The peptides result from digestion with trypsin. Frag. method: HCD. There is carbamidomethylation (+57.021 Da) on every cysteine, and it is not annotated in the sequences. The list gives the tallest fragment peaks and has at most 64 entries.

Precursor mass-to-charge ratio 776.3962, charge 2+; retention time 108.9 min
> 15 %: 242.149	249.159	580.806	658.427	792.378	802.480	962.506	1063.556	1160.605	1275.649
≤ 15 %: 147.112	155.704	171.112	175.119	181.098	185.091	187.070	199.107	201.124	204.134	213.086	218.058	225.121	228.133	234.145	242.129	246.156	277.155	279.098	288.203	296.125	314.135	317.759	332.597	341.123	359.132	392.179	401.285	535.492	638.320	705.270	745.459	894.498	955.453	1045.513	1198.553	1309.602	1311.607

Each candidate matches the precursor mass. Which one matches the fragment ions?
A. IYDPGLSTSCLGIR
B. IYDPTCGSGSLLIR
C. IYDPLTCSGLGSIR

IYDPTCGSGSLLIR (B). Matched b and y ions stand at 9 for A, 14 for B and 9 for C.

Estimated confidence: 0.99
Marked peaks: 171.112 -> internal PT-CO, 175.119 -> y1, 181.098 -> internal PT-H2O, 185.091 -> internal DP-CO, 199.107 -> internal PT, 201.124 -> internal SL, 213.086 -> internal DP, 218.058 -> internal CG, 249.159 -> a2, 277.155 -> b2, 279.098 -> internal YD, 288.203 -> y2, 296.125 -> internal DPT-H2O, 314.135 -> internal DPT, 392.179 -> b3, 401.285 -> y3, 580.806 -> y11^2, 638.320 -> y12^2, 658.427 -> y6, 745.459 -> y7, 802.480 -> y8, 962.506 -> y9, 1063.556 -> y10, 1160.605 -> y11, 1275.649 -> y12